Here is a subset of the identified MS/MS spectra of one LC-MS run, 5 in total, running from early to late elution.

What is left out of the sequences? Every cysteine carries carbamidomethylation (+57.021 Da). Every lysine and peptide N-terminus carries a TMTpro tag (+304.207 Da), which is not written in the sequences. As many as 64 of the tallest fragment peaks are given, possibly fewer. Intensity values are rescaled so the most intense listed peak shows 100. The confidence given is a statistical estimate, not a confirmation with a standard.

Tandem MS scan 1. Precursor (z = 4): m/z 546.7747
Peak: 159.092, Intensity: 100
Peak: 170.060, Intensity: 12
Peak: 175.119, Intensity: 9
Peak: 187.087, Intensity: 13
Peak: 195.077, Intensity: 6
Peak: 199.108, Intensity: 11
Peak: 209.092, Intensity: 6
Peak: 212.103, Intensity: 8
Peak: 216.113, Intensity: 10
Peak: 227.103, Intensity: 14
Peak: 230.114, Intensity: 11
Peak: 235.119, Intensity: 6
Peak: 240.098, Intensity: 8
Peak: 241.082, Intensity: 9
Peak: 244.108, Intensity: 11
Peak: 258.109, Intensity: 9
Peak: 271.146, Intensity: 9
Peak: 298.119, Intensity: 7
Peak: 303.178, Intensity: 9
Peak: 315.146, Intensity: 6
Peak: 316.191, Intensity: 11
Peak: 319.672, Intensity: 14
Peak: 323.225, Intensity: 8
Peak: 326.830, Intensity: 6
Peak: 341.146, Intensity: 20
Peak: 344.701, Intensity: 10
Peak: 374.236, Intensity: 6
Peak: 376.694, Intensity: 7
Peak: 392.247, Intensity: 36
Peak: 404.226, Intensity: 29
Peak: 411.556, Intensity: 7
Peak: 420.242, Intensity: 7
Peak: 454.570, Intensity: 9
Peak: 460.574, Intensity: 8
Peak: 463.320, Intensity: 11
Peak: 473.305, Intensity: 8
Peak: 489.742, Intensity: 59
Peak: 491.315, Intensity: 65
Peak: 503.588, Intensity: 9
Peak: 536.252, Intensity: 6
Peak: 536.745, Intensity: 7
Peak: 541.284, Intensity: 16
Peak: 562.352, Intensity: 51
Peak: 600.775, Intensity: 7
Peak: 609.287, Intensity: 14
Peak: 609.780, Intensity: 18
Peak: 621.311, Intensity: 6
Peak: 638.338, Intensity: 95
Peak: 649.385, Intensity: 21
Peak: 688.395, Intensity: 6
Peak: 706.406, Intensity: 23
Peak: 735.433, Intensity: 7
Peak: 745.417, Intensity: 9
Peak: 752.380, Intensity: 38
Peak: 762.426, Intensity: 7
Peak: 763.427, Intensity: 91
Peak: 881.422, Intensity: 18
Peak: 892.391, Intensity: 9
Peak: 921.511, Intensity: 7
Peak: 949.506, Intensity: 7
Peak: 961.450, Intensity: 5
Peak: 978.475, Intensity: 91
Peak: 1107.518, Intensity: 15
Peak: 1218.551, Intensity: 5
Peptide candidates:
1. SVASGGWQEPENPHTQR, high
Taxon: Mus musculus; Residues the ladder does not order: none
Fragment matches:
159.092  imm. W
175.119  y1
199.108  internal-EP-CO
209.092  internal-EP-H2O
212.103  internal-NP
216.113  internal-GW-CO
227.103  internal-EP
230.114  internal-TQ
235.119  internal-PH
240.098  internal-QE-H2O
244.108  internal-GW
258.109  internal-QE
271.146  y4²⁺
303.178  y2
315.146  internal-WQ
319.672  y5²⁺
326.830  y8³⁺
341.146  internal-PEN
376.694  y6²⁺
392.247  b1
404.226  y3
463.320  a2
473.305  b2-H2O
489.742  y8²⁺
491.315  b2
541.284  y4
562.352  b3
609.287  y10-H2O²⁺
609.780  y10-NH3²⁺
621.311  y5-NH3
638.338  y5
649.385  b4
688.395  b5-H2O
706.406  b5
735.433  a6
745.417  b6-H2O
752.380  y6
763.427  b6
881.422  y7
921.511  a7
949.506  b7
961.450  y8-NH3
978.475  y8
1107.518  y9
1218.551  y10-NH3

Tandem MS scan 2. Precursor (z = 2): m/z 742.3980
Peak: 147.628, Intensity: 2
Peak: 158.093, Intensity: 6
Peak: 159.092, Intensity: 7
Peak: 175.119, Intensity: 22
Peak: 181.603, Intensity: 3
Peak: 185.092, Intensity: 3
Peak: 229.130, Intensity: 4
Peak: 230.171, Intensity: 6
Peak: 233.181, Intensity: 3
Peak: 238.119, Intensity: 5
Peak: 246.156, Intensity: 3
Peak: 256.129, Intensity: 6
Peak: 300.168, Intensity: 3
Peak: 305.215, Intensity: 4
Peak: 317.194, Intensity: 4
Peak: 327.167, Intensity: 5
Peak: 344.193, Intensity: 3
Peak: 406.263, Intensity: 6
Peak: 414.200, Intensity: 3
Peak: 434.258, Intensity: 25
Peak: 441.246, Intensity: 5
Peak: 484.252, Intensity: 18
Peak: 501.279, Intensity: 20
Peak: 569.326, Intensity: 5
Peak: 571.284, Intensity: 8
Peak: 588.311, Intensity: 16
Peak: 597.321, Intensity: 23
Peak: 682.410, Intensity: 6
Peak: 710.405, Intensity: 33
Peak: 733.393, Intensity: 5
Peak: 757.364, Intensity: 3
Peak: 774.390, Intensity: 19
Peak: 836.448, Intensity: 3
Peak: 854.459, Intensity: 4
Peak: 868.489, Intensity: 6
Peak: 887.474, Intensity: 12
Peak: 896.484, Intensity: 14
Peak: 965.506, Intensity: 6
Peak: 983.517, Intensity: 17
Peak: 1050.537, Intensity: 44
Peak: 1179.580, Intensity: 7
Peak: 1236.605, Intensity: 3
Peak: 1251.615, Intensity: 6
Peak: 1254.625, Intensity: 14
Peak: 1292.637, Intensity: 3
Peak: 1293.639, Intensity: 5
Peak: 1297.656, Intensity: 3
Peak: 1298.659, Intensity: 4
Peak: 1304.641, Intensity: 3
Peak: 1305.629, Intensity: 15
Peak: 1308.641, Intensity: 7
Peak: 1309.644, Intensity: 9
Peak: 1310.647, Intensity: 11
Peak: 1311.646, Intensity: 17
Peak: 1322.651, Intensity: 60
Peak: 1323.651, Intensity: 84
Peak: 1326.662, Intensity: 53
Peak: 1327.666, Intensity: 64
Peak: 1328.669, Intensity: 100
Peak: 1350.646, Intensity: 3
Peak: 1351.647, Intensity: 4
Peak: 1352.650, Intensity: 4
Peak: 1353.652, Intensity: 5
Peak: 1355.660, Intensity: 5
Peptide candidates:
1. EYLWSPSAAR, high
Taxon: Mus musculus; Residues the ladder does not order: P6-S7
Fragment matches:
158.093  y1-NH3
159.092  imm. W
175.119  y1
229.130  y2-NH3
238.119  internal-PSA-H2O
246.156  y2
256.129  internal-PSA
300.168  y3-NH3
305.215  intact tag
317.194  y3
327.167  internal-PSAA
406.263  a1
434.258  b1
484.252  y5-NH3
501.279  y5
569.326  a2
571.284  y6-NH3
588.311  y6
597.321  b2
682.410  a3
710.405  b3
733.393  p-H2O²⁺
757.364  y7-NH3
774.390  y7
868.489  a4
887.474  y8
896.484  b4
965.506  b5-H2O
983.517  b5
1050.537  y9

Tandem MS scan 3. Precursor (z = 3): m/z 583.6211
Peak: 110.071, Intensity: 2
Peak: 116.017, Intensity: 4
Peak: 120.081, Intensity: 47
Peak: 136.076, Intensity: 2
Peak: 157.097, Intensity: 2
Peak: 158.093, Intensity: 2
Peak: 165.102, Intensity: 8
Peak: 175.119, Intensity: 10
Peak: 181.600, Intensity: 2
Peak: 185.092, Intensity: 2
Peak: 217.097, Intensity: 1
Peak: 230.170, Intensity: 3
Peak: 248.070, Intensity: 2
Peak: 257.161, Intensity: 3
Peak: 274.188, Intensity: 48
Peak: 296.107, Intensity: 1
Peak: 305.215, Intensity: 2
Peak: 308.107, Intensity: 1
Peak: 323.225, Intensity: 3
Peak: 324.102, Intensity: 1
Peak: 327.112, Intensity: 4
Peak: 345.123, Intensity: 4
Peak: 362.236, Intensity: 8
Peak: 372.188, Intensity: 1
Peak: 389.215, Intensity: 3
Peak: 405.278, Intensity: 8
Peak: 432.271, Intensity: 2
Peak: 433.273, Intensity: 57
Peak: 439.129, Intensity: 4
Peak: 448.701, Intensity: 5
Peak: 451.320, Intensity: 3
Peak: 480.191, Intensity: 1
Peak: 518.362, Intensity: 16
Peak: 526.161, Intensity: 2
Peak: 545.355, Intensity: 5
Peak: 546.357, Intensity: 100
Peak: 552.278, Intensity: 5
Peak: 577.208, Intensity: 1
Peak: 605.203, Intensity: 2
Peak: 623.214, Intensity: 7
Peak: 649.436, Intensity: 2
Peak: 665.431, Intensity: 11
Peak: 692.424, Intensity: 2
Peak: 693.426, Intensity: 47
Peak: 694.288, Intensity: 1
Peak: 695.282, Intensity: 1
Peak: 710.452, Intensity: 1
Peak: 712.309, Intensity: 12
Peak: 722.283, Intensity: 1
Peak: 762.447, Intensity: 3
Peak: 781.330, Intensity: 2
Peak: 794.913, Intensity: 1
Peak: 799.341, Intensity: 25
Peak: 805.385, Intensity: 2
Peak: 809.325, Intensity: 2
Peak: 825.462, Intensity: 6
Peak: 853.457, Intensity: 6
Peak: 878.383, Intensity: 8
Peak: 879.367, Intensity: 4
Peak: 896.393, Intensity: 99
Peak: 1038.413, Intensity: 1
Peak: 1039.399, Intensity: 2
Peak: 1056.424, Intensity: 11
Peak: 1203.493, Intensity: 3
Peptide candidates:
1. GAIFCPSCYDVR, high
Taxon: Mus musculus; Residues the ladder does not order: none
Fragment matches:
120.081  imm. F
136.076  imm. Y
157.097  internal-PS-CO
158.093  y1-NH3
175.119  y1
185.092  internal-PS
248.070  internal-SC
257.161  y2-NH3
274.188  y2
296.107  internal-CY-CO
305.215  intact tag
308.107  internal-FC
324.102  internal-CY
327.112  internal-CPS-H2O
345.123  internal-CPS
362.236  b1
372.188  y3-NH3
389.215  y3
405.278  a2
433.273  b2
439.129  internal-CYD
448.701  y7²⁺
518.362  a3
526.161  internal-SCYD
546.357  b3
552.278  y4
623.214  internal-PSCYD
665.431  a4
693.426  b4
695.282  y5-NH3
712.309  y5
722.283  internal-PSCYDV
781.330  y6-H2O
799.341  y6
825.462  a5
853.457  b5
878.383  y7-H2O
879.367  y7-NH3
896.393  y7
1038.413  y8-H2O
1039.399  y8-NH3
1056.424  y8
1203.493  y9

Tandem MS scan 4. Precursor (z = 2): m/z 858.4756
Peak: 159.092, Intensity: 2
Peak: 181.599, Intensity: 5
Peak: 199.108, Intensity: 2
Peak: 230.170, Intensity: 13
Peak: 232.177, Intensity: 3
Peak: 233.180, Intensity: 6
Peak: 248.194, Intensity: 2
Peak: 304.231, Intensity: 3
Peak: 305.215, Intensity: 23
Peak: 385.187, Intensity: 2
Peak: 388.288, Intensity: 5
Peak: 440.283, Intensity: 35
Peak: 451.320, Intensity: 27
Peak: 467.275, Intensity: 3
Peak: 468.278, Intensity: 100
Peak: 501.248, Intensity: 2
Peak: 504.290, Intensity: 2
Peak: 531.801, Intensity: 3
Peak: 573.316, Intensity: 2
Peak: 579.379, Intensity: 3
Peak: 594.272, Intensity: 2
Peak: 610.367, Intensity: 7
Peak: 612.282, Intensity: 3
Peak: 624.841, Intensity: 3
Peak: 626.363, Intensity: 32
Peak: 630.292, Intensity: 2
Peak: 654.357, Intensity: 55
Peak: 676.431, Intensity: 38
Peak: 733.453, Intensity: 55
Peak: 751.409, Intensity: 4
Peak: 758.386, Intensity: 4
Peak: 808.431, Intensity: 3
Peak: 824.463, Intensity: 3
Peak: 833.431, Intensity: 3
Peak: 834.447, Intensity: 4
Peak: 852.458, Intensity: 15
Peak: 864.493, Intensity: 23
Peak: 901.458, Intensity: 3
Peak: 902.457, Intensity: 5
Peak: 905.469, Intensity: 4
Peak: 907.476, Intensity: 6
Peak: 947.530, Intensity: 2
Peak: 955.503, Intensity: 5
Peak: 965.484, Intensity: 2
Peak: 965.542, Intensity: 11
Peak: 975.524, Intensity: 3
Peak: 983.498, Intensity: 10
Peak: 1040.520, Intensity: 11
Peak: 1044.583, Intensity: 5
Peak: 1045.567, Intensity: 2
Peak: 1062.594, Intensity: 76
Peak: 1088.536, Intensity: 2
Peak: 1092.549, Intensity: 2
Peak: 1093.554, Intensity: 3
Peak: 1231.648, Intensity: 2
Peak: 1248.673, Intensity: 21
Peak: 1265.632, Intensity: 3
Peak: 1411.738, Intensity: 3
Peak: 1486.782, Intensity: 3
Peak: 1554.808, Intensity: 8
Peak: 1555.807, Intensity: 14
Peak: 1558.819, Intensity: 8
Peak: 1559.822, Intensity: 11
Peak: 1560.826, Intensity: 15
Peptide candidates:
1. YWPTMGPQK, high
Taxon: Mus musculus; Residues the ladder does not order: none
Fragment matches:
159.092  imm. W
199.108  internal-PT
305.215  intact tag
385.187  internal-WPT
440.283  a1
451.320  y1
468.278  b1
531.801  y7²⁺
579.379  y2
612.282  internal-PTMGPQ
624.841  y8²⁺
626.363  a2
654.357  b2
676.431  y3
733.453  y4
751.409  b3
824.463  a4
834.447  b4-H2O
852.458  b4
864.493  y5
947.530  y6-H2O
955.503  a5
965.484  b5-H2O
965.542  y6
983.498  b5
1040.520  b6
1044.583  y7-H2O
1045.567  y7-NH3
1062.594  y7
1231.648  y8-NH3
1248.673  y8
1265.632  b8

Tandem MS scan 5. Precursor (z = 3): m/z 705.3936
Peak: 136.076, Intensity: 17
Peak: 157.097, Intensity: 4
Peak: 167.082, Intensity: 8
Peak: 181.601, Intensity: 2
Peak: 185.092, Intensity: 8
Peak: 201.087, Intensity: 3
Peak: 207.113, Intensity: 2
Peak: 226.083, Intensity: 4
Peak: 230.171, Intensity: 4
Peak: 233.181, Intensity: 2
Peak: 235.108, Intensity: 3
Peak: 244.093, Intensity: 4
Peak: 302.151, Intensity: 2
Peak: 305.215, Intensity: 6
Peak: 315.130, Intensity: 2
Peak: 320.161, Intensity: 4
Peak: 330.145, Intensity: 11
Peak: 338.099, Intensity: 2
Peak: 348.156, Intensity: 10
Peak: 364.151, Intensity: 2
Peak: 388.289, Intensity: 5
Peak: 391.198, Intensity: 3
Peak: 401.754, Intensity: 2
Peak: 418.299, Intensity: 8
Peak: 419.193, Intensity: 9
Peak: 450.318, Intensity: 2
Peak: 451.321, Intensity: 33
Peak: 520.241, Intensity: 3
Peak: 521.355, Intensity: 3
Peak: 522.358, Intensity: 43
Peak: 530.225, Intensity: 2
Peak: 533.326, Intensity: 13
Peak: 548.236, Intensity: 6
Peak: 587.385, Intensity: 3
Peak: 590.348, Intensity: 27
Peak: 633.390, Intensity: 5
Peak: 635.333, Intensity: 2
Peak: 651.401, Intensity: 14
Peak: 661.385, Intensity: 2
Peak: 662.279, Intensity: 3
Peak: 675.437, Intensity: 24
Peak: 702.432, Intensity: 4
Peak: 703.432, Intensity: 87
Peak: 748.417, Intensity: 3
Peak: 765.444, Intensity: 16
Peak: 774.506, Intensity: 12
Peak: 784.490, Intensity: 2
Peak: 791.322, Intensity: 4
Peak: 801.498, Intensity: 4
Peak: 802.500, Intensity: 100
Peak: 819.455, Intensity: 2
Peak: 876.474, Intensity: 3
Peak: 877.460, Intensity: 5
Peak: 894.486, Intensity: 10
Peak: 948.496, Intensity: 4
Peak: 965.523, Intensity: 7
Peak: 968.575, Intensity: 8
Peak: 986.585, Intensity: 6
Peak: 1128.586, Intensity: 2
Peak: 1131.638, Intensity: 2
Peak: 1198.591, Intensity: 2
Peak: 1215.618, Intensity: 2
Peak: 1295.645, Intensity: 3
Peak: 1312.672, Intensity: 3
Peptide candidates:
1. LDGLVPSYAENEAK, high
Taxon: Mus musculus; Residues the ladder does not order: none
Fragment matches:
136.076  imm. Y
157.097  internal-PS-CO
167.082  internal-PS-H2O
185.092  internal-PS
201.087  internal-AE
207.113  internal-YA-CO
226.083  internal-EN-H2O
235.108  internal-YA
244.093  internal-EN
305.215  intact tag
315.130  internal-AEN
330.145  internal-PSY-H2O
348.156  internal-PSY
364.151  internal-YAE
418.299  b1
419.193  internal-PSYA
451.321  y1
522.358  y2
533.326  b2
548.236  internal-PSYAE
590.348  b3
633.390  y3-H2O
651.401  y3
662.279  internal-PSYAEN
675.437  a4
703.432  b4
748.417  y4-NH3
765.444  y4
774.506  a5
784.490  b5-H2O
802.500  b5
876.474  y5-H2O
877.460  y5-NH3
894.486  y5
948.496  y6-NH3
965.523  y6
968.575  b7-H2O
986.585  b7
1128.586  y7
1131.638  b8-H2O
1198.591  y8-NH3
1215.618  y8
1295.645  y9-NH3
1312.672  y9

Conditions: Species of origin: Mus musculus. Sample details: multiplex: pooled TMTpro-16plex channels of mixed experimental conditions. The digestion used trypsin. MS/MS on Orbitrap Eclipse, fragmentation by HCD.